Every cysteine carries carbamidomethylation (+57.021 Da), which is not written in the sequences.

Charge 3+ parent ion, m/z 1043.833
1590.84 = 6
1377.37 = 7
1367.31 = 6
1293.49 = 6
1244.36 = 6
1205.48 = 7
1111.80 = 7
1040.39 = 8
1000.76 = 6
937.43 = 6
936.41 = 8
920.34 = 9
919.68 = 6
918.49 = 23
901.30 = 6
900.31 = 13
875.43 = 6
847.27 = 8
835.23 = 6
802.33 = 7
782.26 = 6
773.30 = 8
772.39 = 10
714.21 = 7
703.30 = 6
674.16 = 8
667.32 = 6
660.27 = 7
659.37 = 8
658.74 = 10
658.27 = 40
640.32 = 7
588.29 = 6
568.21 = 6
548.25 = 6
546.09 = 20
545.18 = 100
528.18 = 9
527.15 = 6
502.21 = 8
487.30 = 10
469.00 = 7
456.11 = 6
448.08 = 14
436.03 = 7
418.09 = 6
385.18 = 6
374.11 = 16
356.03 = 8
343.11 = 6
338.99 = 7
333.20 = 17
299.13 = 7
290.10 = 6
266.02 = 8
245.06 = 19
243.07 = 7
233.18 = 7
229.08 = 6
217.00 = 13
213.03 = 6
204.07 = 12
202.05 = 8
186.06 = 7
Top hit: DEELGCTLVELTYTSNDSALFILPDEGK (probable, 90%)
PTMs: only the fixed ones; Share of listed intensity explained: 54%; Bond coverage: 10 of 27
Fragment assignments:
1590.84 = 6 "?"
1377.37 = 7 "?"
1367.31 = 6 "?"
1293.49 = 6 "?"
1244.36 = 6 "?"
1205.48 = 7 "?"
1111.80 = 7 "?"
1040.39 = 8 "?"
1000.76 = 6 "?"
937.43 = 6 "?"
936.41 = 8 "y17²⁺"
920.34 = 9 "?"
919.68 = 6 "y8 M+1"
918.49 = 23 "y8"
901.30 = 6 "b8-H2O M+1"
900.31 = 13 "b8-H2O"
875.43 = 6 "?"
847.27 = 8 "b15-H2O²⁺"
835.23 = 6 "?"
802.33 = 7 "?"
782.26 = 6 "?"
773.30 = 8 "?"
772.39 = 10 "?"
714.21 = 7 "?"
703.30 = 6 "?"
674.16 = 8 "?"
667.32 = 6 "?"
660.27 = 7 "?"
659.37 = 8 "?"
658.74 = 10 "?"
658.27 = 40 "y6"
640.32 = 7 "y6-H2O"
588.29 = 6 "?"
568.21 = 6 "?"
548.25 = 6 "?"
546.09 = 20 "y5 M+1"
545.18 = 100 "y5"
528.18 = 9 "y5-NH3"
527.15 = 6 "?"
502.21 = 8 "?"
487.30 = 10 "b4"
469.00 = 7 "?"
456.11 = 6 "?"
448.08 = 14 "y4"
436.03 = 7 "?"
418.09 = 6 "?"
385.18 = 6 "?"
374.11 = 16 "b3"
356.03 = 8 "b3-H2O"
343.11 = 6 "?"
338.99 = 7 "?"
333.20 = 17 "y3"
299.13 = 7 "?"
290.10 = 6 "?"
266.02 = 8 "?"
245.06 = 19 "b2"
243.07 = 7 "?"
233.18 = 7 "?"
229.08 = 6 "?"
217.00 = 13 "a2"
213.03 = 6 "?"
204.07 = 12 "y2"
202.05 = 8 "?"
186.06 = 7 "y2-H2O"

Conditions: Digestion protease: trypsin. Fragmentation = HCD. Expect fragment mass errors of up to 0.5 m/z.